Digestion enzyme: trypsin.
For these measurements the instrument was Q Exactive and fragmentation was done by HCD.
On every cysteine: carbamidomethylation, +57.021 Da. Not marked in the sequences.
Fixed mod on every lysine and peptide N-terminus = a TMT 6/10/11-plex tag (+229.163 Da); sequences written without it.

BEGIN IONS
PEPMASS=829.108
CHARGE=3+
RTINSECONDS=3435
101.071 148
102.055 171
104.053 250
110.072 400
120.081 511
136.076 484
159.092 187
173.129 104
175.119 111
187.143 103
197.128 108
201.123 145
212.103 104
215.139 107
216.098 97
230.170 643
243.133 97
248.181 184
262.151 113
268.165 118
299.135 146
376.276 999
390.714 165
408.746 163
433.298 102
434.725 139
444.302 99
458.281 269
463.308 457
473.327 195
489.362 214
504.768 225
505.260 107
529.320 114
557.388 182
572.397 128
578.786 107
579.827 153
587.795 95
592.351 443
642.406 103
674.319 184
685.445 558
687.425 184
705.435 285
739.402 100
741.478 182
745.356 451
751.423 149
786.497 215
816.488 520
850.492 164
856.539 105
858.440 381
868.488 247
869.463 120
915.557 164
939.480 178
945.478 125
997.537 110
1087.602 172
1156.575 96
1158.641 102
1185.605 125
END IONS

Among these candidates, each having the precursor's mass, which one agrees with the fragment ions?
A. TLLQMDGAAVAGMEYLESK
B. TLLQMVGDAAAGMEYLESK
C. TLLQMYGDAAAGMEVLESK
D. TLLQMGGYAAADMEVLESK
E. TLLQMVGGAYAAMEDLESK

TLLQMVGDAAAGMEYLESK, listed as B.

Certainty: secure, 99%
Ions assigned:
* 376.276 = y1
* 463.308 = y2
* 592.351 = y3
* 705.435 = y4
* 997.537 = y6
* 1185.605 = y8
* 444.302 = b2
* 557.388 = b3
* 685.445 = b4
* 816.488 = b5
* 915.557 = b6
* 1087.602 = b8
* 1158.641 = b9
* 687.425 = y4-H2O
* 850.492 = y5-H2O
* 215.139 = int. LE-CO
* 243.133 = int. LE
* 101.071 = imm. Q
* 102.055 = imm. E
* 104.053 = imm. M
* 136.076 = imm. Y
* 230.170 = cleaved tag